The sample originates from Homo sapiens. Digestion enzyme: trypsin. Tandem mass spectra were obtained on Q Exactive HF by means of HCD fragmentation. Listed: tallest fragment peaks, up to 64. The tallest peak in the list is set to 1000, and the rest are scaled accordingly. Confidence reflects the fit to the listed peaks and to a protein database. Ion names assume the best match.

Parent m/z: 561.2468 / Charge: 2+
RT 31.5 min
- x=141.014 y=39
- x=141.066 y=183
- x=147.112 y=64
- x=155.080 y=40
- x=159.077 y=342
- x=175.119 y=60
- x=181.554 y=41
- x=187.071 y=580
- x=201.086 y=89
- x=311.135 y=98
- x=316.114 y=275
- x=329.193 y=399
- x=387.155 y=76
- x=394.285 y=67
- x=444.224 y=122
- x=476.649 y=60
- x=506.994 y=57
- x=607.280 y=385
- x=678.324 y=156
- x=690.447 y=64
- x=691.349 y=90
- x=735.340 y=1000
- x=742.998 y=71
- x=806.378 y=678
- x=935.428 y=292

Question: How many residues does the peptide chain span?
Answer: Its length is 11 residues.

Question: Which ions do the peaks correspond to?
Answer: y1+ +R (175.12), y3+ +GP (329.19), y4+ +D (444.22), y5+ +Y (607.28), y6+ +A (678.32), y7+ +G (735.34), y8+ +A (806.38), y9+ +E (935.43), b2+ +GE (187.07), b3+ +E (316.11), b4+ +A (387.16), a2+ (159.08), internal GP (155.08), internal EA (201.09)

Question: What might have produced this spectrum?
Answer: GEEAGAYDGPR
Conf.: 99%

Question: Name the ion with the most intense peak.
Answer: m/z 735.340 is y7+: the last 7 residues (GAYDGPR), charge 1+.

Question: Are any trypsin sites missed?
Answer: No site was missed.

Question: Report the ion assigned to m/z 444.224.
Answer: Ion: y4+. m/z: 444.224. Corresponds to the last 4 residues (DGPR), charge 1+.